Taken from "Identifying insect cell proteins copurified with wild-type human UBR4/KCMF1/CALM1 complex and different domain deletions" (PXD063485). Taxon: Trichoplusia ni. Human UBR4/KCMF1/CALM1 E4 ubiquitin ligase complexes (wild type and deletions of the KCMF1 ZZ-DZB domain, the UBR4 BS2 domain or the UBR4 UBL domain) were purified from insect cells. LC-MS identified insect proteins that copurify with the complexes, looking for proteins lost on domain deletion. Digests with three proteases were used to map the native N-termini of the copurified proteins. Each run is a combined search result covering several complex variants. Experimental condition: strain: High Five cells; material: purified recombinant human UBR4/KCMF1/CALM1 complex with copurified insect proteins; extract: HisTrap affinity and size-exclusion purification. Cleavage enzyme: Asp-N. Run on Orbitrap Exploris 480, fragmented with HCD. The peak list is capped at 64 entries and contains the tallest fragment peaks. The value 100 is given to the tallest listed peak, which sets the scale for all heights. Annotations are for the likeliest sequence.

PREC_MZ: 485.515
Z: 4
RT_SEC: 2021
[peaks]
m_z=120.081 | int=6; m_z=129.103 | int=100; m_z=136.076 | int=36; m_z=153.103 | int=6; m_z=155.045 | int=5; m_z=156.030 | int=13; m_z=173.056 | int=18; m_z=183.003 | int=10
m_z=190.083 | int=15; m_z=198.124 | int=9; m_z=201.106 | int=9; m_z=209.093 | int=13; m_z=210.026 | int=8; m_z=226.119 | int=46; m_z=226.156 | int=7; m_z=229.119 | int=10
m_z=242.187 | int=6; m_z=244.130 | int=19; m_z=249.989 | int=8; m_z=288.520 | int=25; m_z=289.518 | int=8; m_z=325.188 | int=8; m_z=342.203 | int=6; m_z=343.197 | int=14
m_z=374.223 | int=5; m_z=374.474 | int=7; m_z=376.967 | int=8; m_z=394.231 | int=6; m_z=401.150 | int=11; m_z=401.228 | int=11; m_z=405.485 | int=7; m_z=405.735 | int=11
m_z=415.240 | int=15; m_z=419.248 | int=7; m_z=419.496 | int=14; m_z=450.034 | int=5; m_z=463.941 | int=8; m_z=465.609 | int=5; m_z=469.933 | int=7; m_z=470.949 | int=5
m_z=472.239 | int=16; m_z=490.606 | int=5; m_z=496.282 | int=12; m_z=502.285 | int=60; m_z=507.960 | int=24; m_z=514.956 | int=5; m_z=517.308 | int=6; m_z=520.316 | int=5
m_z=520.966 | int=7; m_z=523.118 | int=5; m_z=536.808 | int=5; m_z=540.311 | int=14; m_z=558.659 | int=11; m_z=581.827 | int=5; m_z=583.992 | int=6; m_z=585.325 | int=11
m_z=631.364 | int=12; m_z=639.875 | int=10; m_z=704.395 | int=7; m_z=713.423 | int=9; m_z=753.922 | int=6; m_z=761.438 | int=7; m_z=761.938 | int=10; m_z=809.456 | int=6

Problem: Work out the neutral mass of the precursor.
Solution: (m/z − 1.00728) × 4 = 1938.031 Da.

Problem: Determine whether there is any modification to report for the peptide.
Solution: The answer is no.

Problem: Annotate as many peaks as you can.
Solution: 190.083 (y2 +NG), 244.130 (b2 +DK), 343.197 (b3 +V), 472.239 (b4 +E), 585.325 (b5 +L), 713.423 (b6 +K), 761.438 (b13^2), 507.960 (b13^3), 540.311 (b14^3 +P), 583.992 (b15^3 +M), 173.056 (y2-17), 401.150 (y4-17), 226.119 (b2-18), 325.188 (b3-18), 639.875 (b11-18^2), 342.203 (int(VEL)), 761.938 (b13^2 13C)

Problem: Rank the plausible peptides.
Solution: DKVELKTEKPKPQPMNG
Confidence in the match: high
Alternatives: none

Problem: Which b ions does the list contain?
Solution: b2, b3, b4, b5, b6, b13, b14 and b15.